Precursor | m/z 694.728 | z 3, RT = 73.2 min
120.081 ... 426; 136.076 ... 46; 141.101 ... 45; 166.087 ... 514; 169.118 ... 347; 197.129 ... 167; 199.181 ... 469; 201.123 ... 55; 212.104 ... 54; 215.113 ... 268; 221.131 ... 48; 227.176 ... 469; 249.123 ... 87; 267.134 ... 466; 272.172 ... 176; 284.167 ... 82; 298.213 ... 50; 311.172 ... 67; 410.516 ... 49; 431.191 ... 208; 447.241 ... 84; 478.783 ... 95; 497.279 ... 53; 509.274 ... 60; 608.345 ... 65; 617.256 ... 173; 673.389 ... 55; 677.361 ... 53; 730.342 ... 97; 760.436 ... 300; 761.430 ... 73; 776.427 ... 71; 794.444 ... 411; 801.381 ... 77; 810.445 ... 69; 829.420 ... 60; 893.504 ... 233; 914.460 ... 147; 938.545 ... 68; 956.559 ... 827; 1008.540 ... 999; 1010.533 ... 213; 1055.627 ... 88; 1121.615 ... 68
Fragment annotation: 447.241 -> y3+; 760.436 -> y6+; 956.559 -> y8+; 478.783 -> y8++; 1055.627 -> y9+; 227.176 -> b2+; 298.213 -> b3+; 914.460 -> b9+; 938.545 -> y8-H2O+; 199.181 -> a2+; 431.191 -> internal PAFD; 617.256 -> internal PAFDGE; 673.389 -> internal PVSLLY; 120.081 -> imm(F); 136.076 -> imm(Y)
Leading candidate: ILAPAFDGELVPVSLLYHK [0.90]
PTMs: none; Elemental formula: C100H156N22O26; Calculated mass: 2081.1561 Da; Intensity explained: 41%; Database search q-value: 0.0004; From protein: PtrB, protease (ptrB, Q57EG6); Protein positions: 436-454; Protein's organism: Brucella abortus; Neutral mass: 2081.162 Da

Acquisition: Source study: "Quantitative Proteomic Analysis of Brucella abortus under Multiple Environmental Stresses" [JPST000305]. Derived from Brucella abortus. Cleavage enzyme: trypsin. These spectra were measured on Q Exactive.